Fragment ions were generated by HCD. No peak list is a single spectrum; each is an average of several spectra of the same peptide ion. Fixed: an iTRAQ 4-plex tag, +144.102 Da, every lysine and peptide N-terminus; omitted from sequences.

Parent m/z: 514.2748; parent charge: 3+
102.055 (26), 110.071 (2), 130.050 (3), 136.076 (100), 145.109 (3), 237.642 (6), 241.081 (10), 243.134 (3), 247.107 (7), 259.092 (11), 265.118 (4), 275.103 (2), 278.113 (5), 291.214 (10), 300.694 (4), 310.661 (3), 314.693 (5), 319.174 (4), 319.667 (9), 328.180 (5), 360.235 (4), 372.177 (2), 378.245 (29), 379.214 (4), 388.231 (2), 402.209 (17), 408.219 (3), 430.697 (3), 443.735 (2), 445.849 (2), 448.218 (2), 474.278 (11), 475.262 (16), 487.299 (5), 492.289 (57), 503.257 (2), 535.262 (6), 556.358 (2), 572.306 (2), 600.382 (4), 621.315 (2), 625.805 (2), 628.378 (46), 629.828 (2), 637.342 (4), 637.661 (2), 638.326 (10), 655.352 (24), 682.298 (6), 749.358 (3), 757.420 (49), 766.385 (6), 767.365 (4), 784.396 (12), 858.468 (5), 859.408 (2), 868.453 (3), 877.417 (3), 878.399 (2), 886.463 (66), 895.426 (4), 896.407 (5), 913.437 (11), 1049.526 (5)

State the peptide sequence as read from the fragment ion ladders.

The uncharged mass of the precursor at m/z 514.2748 (3+) is 1539.803 Da.

y ladder, starting at 19.018 for water plus a proton, read from the C-terminus:
y1 291.214: +272.196 = K(+144.10)
y2 378.245: +87.031 = S
y3 492.289: +114.044 = N
y4 655.352: +163.063 = Y
y5 784.396: +129.044 = E
y6 913.437: +129.041 = E
Last y ion to MH+: 627.37 = unidentified residues

The b series is read from the N-terminus and starts from a proton (1.007):
b2 402.209: +401.202 = a gap, perhaps A + W, or E + Q, after taking off the terminal +144.10
b4 628.378: +226.169 = tentatively L/I + L/I
b5 757.420: +129.042 = E
b6 886.463: +129.043 = E
b7 1049.526: +163.063 = Y
(MH+ - H2O) less the final b ion: 473.27 = unidentified residues

Result: [401.202][226.169]EEYNSK, incomplete where a mass is shown.

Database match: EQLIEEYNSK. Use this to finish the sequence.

(itraq4)-EQ weighs 401.203, for the gap of 401.202.
LI weighs 226.168, for the gap of 226.169.
Whole peptide: calculated 1539.802 Da, measured 1539.803.

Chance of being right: 99%
Labelled peaks:
m/z 102.06: imm E
m/z 136.08: imm Y
m/z 145.11: whole tag
m/z 237.64: y3-H2O²⁺
m/z 241.08: int EE-H2O
m/z 243.13: int IE
m/z 259.09: int EE
m/z 278.11: int YN
m/z 291.21: y1
m/z 319.17: y4-H2O²⁺
m/z 319.67: y4-NH3²⁺
m/z 328.18: y4²⁺
m/z 360.24: y2-H2O
m/z 372.18: int IEE
m/z 378.25: y2
m/z 402.21: b2
m/z 448.22: y6-H2O²⁺
m/z 474.28: y3-H2O
m/z 475.26: y3-NH3
m/z 487.30: a3
m/z 492.29: y3
m/z 600.38: a4
m/z 628.38: b4
m/z 637.34: y4-H2O
m/z 638.33: y4-NH3
m/z 655.35: y4
m/z 757.42: b5
m/z 766.39: y5-H2O
m/z 767.37: y5-NH3
m/z 784.40: y5
m/z 858.47: a6
m/z 868.45: b6-H2O
m/z 886.46: b6
m/z 895.43: y6-H2O
m/z 896.41: y6-NH3
m/z 913.44: y6
m/z 1049.53: b7